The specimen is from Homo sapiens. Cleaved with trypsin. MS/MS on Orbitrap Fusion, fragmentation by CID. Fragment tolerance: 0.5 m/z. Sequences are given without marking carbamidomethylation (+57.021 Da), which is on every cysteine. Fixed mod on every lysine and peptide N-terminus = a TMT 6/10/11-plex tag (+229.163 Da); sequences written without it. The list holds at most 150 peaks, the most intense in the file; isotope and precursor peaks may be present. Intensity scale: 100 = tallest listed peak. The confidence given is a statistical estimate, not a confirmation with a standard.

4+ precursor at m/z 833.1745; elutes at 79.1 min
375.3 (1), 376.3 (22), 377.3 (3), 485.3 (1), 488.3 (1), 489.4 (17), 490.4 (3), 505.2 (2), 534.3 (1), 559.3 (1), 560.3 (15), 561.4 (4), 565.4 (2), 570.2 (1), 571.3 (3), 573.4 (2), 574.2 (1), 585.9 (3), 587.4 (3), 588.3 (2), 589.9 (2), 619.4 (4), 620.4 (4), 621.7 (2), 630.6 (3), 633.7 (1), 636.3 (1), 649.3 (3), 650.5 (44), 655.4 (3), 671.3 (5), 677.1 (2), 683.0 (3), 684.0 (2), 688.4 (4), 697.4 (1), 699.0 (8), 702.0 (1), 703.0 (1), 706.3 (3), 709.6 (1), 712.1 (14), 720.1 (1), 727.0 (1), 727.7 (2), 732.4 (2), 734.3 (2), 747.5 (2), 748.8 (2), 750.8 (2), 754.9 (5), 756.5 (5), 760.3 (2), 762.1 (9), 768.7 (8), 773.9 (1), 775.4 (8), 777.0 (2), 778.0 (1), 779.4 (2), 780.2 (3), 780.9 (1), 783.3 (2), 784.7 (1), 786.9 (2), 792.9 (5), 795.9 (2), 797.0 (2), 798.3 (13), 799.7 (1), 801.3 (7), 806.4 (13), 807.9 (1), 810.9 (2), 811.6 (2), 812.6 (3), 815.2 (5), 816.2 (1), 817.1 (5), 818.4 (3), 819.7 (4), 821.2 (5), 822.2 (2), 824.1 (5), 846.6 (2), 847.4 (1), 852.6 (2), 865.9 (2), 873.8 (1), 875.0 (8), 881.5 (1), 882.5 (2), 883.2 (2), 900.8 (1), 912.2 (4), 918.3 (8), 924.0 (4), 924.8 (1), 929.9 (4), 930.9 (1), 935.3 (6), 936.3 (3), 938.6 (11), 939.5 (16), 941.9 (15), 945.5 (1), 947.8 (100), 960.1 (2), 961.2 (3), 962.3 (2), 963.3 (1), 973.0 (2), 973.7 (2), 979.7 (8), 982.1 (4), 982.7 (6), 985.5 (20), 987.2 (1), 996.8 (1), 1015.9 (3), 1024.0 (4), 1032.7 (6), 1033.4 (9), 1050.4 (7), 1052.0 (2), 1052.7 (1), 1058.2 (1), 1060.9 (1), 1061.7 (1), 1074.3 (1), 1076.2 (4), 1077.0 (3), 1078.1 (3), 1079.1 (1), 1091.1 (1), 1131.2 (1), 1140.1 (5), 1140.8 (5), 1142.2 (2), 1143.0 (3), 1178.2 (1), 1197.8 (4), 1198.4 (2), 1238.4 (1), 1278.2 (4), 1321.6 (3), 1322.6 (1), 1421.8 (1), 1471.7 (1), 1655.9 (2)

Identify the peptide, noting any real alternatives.
DLLPSGSRDEPPPASQSTSQDCSQALK - 99%

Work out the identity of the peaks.
376.3 → y1
377.3 → y1 iso1
489.4 → y2
490.4 → y2 iso1
560.3 → y3
561.4 → y3 iso1
571.3 → b3
650.5 → b10(2+)
688.4 → y4
699.0 → b11(2+)
775.4 → y5
795.9 → b13(2+)
812.6 → b6
875.0 → b15(2+)
939.5 → b16(2+)
947.8 → b25(3+)
1033.4 → y7-NH3 or b18(2+)
1050.4 → y7
1278.2 → b22(2+)
1321.6 → b23(2+)

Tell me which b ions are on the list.
b3, b6, b10, b11, b13, b15, b16, b22, b23 and b25.

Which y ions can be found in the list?
y1, y2, y3, y4, y5 and y7.

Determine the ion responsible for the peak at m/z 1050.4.
The m/z 1050.4 peak is y7, meaning the last 7 residues (DCSQALK), charge 1+.